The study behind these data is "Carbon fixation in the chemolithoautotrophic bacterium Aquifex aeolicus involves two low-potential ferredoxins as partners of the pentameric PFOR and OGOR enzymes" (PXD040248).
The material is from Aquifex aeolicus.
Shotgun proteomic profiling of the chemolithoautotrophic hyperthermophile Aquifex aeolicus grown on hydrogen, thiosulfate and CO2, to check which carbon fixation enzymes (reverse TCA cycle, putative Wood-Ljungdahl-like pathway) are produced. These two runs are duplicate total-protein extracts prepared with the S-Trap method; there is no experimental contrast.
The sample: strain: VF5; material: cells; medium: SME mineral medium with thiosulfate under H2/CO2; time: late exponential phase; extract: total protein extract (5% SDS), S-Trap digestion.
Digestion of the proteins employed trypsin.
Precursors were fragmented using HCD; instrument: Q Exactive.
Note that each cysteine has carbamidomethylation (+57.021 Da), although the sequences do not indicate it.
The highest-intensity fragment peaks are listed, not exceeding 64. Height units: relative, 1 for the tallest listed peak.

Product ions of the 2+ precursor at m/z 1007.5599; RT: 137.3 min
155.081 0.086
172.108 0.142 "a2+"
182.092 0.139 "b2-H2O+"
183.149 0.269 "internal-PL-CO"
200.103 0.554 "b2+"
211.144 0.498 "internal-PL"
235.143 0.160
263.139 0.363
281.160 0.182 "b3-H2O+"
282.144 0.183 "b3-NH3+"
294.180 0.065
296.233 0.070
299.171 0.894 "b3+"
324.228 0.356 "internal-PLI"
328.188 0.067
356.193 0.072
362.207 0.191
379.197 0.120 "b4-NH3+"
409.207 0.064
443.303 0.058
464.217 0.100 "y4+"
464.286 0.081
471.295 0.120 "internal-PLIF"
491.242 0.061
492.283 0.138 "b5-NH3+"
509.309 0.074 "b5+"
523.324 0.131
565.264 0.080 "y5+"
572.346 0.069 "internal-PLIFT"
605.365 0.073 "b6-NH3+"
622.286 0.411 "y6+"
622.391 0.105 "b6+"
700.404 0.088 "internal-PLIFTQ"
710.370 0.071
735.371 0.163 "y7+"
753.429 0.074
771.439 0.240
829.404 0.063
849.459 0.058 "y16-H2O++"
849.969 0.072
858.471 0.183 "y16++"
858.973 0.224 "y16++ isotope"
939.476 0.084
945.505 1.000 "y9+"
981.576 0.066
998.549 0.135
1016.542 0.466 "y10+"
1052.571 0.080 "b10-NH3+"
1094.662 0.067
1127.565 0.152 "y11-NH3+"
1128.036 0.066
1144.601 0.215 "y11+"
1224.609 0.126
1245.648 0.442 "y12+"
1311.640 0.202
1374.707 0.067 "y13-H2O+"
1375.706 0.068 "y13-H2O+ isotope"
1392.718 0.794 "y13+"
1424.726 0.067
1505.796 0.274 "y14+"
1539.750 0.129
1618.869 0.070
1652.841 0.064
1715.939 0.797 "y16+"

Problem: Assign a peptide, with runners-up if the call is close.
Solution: QAVPLIFTQAPLIGTGMEK (confidence 99%)
Probably mixed in: VYVIDLSGDLTQTTVDFK (2+), giving b2+ 263.139, y2+ 294.180, b3+ 362.207, y3+ 409.207, y6+ 710.370, y8+ 939.476, y11+ 1224.609, y12+ 1311.640, y13+ 1424.726, y14+ 1539.750, y15+ 1652.841